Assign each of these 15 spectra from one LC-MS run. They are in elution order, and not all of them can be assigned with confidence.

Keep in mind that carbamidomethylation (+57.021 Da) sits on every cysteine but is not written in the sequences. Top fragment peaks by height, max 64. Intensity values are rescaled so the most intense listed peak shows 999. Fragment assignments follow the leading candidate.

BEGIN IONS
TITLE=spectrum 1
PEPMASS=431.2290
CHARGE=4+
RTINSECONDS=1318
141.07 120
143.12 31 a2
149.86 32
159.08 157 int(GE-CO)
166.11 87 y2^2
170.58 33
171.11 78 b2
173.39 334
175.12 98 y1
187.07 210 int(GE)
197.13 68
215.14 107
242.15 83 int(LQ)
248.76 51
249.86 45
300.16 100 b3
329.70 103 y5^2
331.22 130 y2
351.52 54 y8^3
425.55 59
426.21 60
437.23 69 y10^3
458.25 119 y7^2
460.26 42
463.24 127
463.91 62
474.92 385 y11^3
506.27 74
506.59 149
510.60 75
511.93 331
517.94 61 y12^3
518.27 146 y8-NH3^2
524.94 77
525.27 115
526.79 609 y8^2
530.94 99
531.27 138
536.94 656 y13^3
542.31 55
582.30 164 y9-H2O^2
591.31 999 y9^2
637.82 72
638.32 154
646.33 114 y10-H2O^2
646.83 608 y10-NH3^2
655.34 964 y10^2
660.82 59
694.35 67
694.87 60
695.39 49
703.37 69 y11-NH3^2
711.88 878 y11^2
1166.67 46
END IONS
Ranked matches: {"LGELQEHQEVVERR": "high, 99%"}
Mods: none; Precursor error: +0.7 ppm; Explained intensity: 72%; Cleavages seen: 10 of 13

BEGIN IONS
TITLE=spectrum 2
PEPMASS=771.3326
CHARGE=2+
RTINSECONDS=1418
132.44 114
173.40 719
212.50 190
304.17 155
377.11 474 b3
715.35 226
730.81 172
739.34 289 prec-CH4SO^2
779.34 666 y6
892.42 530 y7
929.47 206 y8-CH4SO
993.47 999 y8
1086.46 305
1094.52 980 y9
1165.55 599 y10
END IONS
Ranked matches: {"DNM[+15.9949]ATTLDDM[+15.9949]VQR": "fairly high, 90%"}
Mods: oxidation on M3 and oxidation on M10; Precursor error: +0.6 ppm; Explained intensity: 72%; Cleavages seen: 5 of 12

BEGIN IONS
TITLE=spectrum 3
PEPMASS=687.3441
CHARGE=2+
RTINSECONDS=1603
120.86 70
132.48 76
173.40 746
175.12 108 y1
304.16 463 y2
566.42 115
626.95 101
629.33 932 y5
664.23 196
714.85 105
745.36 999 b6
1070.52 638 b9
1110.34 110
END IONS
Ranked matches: {"YRNPVDPLDER": "fairly high, 90%"}
Mods: none; Precursor error: +0.1 ppm; Explained intensity: 67%; Cleavages seen: 3 of 10

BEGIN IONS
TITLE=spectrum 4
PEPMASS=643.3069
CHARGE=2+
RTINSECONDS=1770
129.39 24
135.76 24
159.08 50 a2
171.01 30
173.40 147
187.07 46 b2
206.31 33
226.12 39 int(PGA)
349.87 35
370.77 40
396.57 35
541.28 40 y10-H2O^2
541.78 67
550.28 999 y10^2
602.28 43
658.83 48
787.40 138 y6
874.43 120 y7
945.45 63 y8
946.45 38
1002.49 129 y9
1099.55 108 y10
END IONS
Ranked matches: {"GEPGASPEWLDK": "fairly high, 90%"}
Mods: none; Precursor error: +0.5 ppm; Explained intensity: 75%; Cleavages seen: 5 of 11

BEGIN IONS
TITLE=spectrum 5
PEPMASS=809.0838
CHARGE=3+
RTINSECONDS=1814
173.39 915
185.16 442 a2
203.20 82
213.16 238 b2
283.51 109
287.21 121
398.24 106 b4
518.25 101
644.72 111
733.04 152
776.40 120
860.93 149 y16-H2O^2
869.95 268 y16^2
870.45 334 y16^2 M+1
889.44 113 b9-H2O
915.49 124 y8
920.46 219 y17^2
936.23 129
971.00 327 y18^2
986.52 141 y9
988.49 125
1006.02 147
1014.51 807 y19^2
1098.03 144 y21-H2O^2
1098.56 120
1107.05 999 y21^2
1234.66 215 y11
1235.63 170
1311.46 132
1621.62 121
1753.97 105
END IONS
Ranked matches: {"VLGQSTTGYQGVFTASDLSTHKK": "fairly high, 90%"}
Mods: none; Precursor error: +0.4 ppm; Explained intensity: 63%; Cleavages seen: 8 of 22

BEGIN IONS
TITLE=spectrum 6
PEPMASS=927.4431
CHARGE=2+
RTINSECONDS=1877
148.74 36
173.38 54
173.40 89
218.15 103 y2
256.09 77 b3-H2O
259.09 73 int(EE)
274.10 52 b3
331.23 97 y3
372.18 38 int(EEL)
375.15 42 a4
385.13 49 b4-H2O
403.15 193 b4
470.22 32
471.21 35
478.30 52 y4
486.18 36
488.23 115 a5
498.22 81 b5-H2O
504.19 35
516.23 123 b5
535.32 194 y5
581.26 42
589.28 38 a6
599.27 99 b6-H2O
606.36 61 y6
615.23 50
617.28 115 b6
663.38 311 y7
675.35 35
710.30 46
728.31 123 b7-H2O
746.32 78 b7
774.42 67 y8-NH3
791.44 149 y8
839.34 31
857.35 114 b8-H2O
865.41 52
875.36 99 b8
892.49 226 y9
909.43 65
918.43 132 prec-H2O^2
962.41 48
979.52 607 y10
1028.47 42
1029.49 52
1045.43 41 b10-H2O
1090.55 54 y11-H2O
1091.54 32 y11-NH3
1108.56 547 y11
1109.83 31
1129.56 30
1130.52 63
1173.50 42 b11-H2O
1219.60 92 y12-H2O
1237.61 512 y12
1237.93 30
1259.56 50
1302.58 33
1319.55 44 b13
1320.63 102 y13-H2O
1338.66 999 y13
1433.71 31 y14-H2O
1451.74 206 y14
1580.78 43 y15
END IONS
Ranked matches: {"GSEELTEESTQGAGFLAK": "high, 99%"}
Mods: none; Precursor error: +1.4 ppm; Explained intensity: 86%; Cleavages seen: 14 of 17

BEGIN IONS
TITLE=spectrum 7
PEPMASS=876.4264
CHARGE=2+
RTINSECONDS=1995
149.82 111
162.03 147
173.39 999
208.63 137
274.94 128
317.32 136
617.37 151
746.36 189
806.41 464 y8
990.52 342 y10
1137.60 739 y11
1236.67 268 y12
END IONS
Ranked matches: {"AEEGEVFIAGGVESTTR": "fairly high, 90%"}
Mods: none; Precursor error: +0.5 ppm; Explained intensity: 48%; Cleavages seen: 4 of 16

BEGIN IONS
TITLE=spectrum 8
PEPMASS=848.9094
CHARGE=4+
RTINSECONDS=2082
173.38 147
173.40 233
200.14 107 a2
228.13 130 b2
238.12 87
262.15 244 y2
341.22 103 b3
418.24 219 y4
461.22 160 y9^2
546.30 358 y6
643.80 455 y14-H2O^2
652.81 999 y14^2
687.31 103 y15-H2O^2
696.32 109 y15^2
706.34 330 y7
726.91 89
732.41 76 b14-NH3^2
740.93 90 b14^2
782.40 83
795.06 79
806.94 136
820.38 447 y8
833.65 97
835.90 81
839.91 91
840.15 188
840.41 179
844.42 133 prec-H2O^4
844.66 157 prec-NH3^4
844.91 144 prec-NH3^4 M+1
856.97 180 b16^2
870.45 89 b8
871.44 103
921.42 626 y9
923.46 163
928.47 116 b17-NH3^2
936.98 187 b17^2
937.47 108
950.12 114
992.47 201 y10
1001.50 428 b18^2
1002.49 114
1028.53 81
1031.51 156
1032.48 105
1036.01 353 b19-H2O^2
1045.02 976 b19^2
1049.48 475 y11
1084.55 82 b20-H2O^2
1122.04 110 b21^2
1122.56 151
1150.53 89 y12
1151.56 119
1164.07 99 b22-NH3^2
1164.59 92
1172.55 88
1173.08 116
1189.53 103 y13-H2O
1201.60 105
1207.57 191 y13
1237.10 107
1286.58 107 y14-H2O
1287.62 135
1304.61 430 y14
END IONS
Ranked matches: {"NLLTSHGFKLVNGVMTCESPGTGATNCGAGVSR": "high, 99%"}
Mods: only the fixed ones; Precursor error: +0.4 ppm; Explained intensity: 73%; Cleavages seen: 18 of 32

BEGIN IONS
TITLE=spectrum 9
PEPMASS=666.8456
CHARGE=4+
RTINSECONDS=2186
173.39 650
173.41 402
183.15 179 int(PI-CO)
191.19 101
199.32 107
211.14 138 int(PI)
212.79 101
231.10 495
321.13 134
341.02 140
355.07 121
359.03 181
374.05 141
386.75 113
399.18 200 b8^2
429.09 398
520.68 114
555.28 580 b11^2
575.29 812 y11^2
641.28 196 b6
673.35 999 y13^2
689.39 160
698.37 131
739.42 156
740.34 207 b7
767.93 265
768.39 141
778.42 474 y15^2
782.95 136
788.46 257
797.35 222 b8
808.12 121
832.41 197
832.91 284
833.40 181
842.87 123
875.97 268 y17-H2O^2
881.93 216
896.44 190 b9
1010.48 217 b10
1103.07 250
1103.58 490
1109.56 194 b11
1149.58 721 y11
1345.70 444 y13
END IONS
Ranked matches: {"HIDAGM[+15.9949]VGVNVPIPVPVAYHSFGGSK": "fairly high, 90%"}
Mods: oxidation on M6; Precursor error: +0.1 ppm; Explained intensity: 49%; Cleavages seen: 8 of 25

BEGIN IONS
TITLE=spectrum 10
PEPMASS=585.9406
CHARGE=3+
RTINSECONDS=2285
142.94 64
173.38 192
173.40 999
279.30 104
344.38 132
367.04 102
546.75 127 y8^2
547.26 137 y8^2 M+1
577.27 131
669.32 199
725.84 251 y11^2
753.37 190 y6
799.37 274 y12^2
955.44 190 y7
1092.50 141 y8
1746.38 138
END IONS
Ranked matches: {"GTFNMIHW[+15.9949]AASYWR": "medium, 80%"}

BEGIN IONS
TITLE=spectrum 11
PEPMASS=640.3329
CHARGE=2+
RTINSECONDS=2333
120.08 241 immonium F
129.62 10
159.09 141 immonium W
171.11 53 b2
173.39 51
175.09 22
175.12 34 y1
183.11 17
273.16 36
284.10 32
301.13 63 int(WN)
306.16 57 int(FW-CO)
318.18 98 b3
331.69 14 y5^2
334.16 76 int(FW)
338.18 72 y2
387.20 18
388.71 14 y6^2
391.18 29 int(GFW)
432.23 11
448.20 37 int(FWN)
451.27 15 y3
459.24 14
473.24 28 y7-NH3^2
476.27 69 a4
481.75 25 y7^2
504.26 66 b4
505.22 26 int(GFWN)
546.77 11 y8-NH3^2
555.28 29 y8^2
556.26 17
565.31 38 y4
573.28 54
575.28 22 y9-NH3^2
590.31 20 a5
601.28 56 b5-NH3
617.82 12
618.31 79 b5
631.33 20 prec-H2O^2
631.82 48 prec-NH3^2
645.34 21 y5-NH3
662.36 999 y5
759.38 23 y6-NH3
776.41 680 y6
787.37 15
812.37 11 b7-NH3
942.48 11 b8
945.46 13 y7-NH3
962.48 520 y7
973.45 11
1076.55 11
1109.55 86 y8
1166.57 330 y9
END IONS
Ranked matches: {"IGFWNPNIYR": "high, 99%"}
Mods: none; Precursor error: +0.2 ppm; Explained intensity: 93%; Cleavages seen: 9 of 9

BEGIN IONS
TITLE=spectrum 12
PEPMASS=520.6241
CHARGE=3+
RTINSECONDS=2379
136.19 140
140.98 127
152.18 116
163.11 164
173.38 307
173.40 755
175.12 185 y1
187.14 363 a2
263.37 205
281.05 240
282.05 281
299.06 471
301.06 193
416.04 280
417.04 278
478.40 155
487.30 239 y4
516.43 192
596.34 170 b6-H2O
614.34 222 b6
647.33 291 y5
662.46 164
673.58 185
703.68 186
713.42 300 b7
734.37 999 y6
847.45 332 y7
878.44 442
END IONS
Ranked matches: {"TLLATNVLSCVVNR": "fairly high, 90%"}
Mods: only the fixed ones; Precursor error: +0.2 ppm; Explained intensity: 39%; Cleavages seen: 6 of 13

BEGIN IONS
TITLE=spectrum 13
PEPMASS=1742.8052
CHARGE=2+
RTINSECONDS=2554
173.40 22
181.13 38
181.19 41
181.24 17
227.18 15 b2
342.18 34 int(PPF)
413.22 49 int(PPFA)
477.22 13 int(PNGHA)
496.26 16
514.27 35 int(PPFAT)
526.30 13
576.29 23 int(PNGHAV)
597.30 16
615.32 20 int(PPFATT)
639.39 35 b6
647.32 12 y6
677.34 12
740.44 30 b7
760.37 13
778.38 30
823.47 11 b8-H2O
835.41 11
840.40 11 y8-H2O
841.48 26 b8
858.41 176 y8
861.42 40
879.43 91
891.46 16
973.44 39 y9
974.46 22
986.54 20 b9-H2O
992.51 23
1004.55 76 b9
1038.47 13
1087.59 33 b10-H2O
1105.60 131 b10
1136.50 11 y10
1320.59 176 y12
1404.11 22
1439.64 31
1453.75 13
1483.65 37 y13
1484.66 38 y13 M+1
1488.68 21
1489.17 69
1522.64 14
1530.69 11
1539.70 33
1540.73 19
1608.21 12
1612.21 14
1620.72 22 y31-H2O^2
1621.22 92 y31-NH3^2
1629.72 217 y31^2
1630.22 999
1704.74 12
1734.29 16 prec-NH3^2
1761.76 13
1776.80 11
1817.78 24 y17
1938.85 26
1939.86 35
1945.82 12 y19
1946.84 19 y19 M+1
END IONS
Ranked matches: {"LLPPFATTYTPSYSGAGGGYYPSYDPNGHAVTY": "fairly high, 90%"}
Mods: none; Precursor error: +0.7 ppm; Explained intensity: 45%; Cleavages seen: 14 of 32

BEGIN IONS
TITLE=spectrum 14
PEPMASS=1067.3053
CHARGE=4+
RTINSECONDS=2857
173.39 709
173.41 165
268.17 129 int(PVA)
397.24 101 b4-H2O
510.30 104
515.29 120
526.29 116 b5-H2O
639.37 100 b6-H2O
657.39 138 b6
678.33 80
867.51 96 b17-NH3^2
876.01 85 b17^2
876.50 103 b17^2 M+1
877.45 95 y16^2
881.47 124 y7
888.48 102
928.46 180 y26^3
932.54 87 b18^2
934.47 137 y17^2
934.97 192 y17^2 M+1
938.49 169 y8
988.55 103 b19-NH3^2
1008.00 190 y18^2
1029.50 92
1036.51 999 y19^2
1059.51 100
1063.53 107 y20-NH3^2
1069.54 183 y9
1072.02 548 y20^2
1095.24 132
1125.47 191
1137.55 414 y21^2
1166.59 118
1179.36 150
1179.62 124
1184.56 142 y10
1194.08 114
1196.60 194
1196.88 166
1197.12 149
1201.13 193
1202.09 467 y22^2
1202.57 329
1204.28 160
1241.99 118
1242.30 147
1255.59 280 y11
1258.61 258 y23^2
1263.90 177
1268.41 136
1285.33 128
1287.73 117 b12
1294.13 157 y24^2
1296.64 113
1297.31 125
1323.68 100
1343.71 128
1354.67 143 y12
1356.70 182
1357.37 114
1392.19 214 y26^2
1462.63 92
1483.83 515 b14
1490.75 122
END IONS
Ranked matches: {"SLTLELLNTSSKPVPVAIEMAGFNGTLQVADMGPMHIVER": "fairly high, 90%"}
Mods: none; Precursor error: +0.5 ppm; Explained intensity: 56%; Cleavages seen: 18 of 39

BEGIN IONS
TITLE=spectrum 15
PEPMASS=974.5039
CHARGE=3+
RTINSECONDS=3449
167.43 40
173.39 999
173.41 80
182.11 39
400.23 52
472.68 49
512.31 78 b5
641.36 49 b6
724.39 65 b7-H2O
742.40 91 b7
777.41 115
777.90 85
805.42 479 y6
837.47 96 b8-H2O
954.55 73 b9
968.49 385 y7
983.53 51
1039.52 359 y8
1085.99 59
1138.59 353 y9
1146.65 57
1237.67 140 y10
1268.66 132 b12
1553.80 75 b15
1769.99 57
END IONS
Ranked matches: {"IIDAVETIVDQALDGMVVAYPEYLQR": "fairly high, 90%"}
Mods: none; Precursor error: +0.2 ppm; Explained intensity: 59%; Cleavages seen: 11 of 25

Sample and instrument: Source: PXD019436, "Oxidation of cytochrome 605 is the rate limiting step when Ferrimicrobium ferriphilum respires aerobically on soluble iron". Organism(s): Ferrimicrobium acidiphilum DSM 19497. Conditions of this sample: run type: fraction series; strain: DSM 19497; material: cells; fraction: basic reverse phase fraction 04. The proteins were cleaved with trypsin. Fragmentation: HCD; instrument: Orbitrap Fusion.